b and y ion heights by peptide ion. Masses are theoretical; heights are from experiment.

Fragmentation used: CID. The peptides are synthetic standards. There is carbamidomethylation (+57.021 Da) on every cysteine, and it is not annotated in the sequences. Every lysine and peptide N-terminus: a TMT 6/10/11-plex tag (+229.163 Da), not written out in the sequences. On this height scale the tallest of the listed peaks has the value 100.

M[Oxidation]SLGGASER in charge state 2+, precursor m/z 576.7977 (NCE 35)
377.206|33% b1
464.238|100% b2
519.252|33% y5
634.343|33% b4
776.390|33% y8
978.476|67% b8

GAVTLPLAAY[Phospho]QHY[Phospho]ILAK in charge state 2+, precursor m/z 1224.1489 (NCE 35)
358.229|11% b2
376.276|27% y1
447.313|15% y2
457.297|31% b3
558.345|50% b4
560.397|17% y3
671.429|100% b5
673.481|21% y4
748.351|3% y9^2
766.397|5% b12^2
768.482|5% b6
783.870|4% y10^2
840.412|4% y11^2
881.566|35% b7
887.912|3% b13^2
888.938|6% y12^2
916.511|10% y5
944.454|11% b14^2
945.480|14% y13^2
952.603|30% b8
996.004|12% y14^2
1000.996|4% b15^2
1023.640|25% b9
1036.515|12% b16^2
1045.538|26% y15^2
1053.570|12% y6
1081.057|10% y16^2
1181.628|22% y7
1266.670|11% b10
1394.728|9% b11
1424.658|8% y8
1495.695|10% y9
1531.787|8% b12
1566.732|11% y10
1679.816|71% y11
1774.817|6% b13
1776.869|50% y12
1887.901|7% b14
1889.953|12% y13
1991.001|10% y14

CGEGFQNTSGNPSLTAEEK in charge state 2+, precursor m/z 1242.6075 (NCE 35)
376.276|12% y1
390.201|7% b1
447.222|3% b2
505.318|24% y2
576.265|25% b3
633.286|10% b4
634.361|18% y3
681.359|2% y11^2
705.398|21% y4
780.355|16% b5
788.904|3% y13^2
806.446|40% y5
908.413|25% b6
919.530|14% y6
1006.562|6% y7
1019.500|3% y17^2
1022.456|22% b7
1048.011|2% y18^2
1103.615|100% y8
1123.504|19% b8
1210.536|20% b9
1217.657|13% y9
1267.557|6% b10
1274.679|21% y10
1361.711|20% y11
1381.600|81% b11
1462.759|14% y12
1478.653|2% b12
1565.685|9% b13
1576.802|16% y13
1678.769|12% b14
1704.860|8% y14
1779.817|10% b15
1850.854|6% b16
1851.929|8% y15
1908.950|13% y16
1979.897|7% b17

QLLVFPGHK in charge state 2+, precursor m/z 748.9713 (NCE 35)
358.229|24% b1
376.276|26% y1
407.742|1% y5^2
471.313|30% b2
513.335|11% y2
561.337|1% b8^2
570.356|8% y3
584.397|58% b3
667.409|100% y4
683.465|80% b4
814.477|68% y5
830.534|69% b5
913.546|34% y6
927.586|1% b6
984.608|5% b7
1026.630|24% y7
1121.667|13% b8
1139.714|21% y8

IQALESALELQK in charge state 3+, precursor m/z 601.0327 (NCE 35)
252.671|2% y2^2
309.213|6% y3^2
343.254|2% b1
373.734|2% y4^2
376.276|89% y1
430.276|5% y5^2
465.795|2% y6^2
504.334|100% y2
509.311|2% y7^2
542.350|3% b3
573.832|8% y8^2
617.418|33% y3
655.434|11% b4
665.893|2% y10^2
729.922|5% y11^2
746.461|17% y4
784.477|16% b5
859.545|5% y5
871.509|6% b6
942.546|38% b7
1055.630|10% b8
1184.672|6% b9

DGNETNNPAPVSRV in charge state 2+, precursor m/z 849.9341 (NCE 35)
345.197|74% b1
361.219|4% y3
402.219|7% b2
516.262|22% b3
527.786|7% y10^2
557.341|48% y5
628.378|11% y6
645.304|44% b4
725.430|74% y7
746.352|22% b5
791.395|100% b13^2
839.473|15% y8
860.395|26% b6
953.516|15% y9
974.438|89% b7
1054.564|48% y10
1071.490|15% b8
1142.528|74% b9
1183.607|11% y11
1297.650|4% y12
1338.649|19% b11
1354.671|52% y13

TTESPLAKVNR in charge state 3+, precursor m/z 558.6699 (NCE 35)
175.119|12% y1
289.162|4% y2
331.218|11% b1
373.248|15% y4^2
388.230|10% y3
408.766|11% y5^2
432.266|10% b2
513.835|34% y7^2
561.308|39% b3
621.872|8% y9^2
643.890|89% b8^2
648.340|39% b4
672.396|54% y10^2
693.424|51% b9^2
745.488|8% y4
750.445|100% b10^2
816.525|8% y5
858.477|7% b6
929.514|5% b7
1026.662|5% y7
1113.694|2% y8
1343.784|3% y10

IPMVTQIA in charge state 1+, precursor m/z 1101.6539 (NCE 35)
343.254|13% b1
432.245|1% y4
440.307|2% b2
571.348|15% b3
670.416|54% b4
759.407|45% y7
771.464|18% b5
899.522|66% b6
1012.606|100% b7

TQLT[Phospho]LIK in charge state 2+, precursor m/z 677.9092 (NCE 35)
331.218|8% b1
376.276|90% y1
392.233|7% y4^2
448.775|2% y5^2
459.276|14% b2
489.360|39% y2
572.361|35% b3
602.444|100% y3
753.375|4% b4
783.458|5% y4
866.459|7% b5
896.542|6% y5
979.543|45% b6

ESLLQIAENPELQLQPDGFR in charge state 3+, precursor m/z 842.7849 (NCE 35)
359.213|2% b1
379.209|8% y3
480.749|1% y8^2
494.236|4% y4
559.329|5% b3
591.289|100% y5
601.812|1% y10^2
650.338|15% y11^2
672.413|8% b4
707.360|8% y12^2
719.347|41% y6
800.472|27% b5
807.400|6% y14^2
832.431|10% y7
863.942|2% y15^2
913.556|33% b6
927.971|2% y16^2
960.490|19% y8
984.593|13% b7
1041.055|1% y18^2
1073.574|6% y9
1084.571|1% y19^2
1113.635|20% b8
1202.616|2% y10
1227.678|38% b9
1299.669|7% y11
1413.712|1% y12
1453.774|2% b11
1566.858|4% b12

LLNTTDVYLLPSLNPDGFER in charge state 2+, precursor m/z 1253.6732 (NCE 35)
456.338|6% b2
508.251|51% y4
570.381|9% b3
623.278|3% y5
671.429|1% b4
720.331|13% y6
760.891|1% y13^2
772.477|4% b5
834.374|8% y7
887.504|70% b6
947.458|3% y8
986.572|22% b7
1034.490|8% y9
1131.543|100% y10
1149.635|35% b8
1244.627|9% y11
1262.719|34% b9
1357.711|15% y12
1375.803|52% b10
1520.774|25% y13
1619.843|28% y14
1734.870|5% y15
1787.015|8% b14
1835.917|8% y16
1936.965|3% y17
1999.095|5% b16

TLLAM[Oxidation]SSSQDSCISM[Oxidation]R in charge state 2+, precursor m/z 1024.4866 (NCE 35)
444.302|20% b2
557.386|40% b3
628.423|40% b4
769.333|80% y6
1279.640|100% b10